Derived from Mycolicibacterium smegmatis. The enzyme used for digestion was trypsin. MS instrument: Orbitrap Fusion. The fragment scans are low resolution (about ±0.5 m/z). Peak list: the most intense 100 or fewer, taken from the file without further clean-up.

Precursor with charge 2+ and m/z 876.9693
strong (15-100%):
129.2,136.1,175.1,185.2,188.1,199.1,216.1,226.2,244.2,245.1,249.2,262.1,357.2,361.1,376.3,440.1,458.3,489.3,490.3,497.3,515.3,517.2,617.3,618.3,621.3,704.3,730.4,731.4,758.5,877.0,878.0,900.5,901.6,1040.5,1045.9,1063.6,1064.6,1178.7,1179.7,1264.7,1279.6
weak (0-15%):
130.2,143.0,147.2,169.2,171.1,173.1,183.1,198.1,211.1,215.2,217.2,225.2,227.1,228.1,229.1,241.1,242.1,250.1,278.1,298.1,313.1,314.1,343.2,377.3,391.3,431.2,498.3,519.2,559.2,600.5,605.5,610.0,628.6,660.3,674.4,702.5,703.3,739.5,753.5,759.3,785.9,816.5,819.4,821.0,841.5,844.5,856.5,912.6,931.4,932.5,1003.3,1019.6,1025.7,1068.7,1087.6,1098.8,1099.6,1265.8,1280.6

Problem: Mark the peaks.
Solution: 129.2 is y1-18 | 136.1 is imm. Y | 147.2 is y1 | 226.2 is y2-18 | 244.2 is y2 | 249.2 is a2 | 357.2 is y3 | 391.3 is b4 | 458.3 is y4 | 621.3 is y5 | 758.5 is y6 | 759.3 is y6 13C | 1098.8 is y9

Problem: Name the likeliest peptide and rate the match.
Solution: LYGGTYNLLHYTLPK (98%)

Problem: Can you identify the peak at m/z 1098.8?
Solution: mz=1098.8; ion=y9; description=the last 9 residues (NLLHYTLPK), charge 1+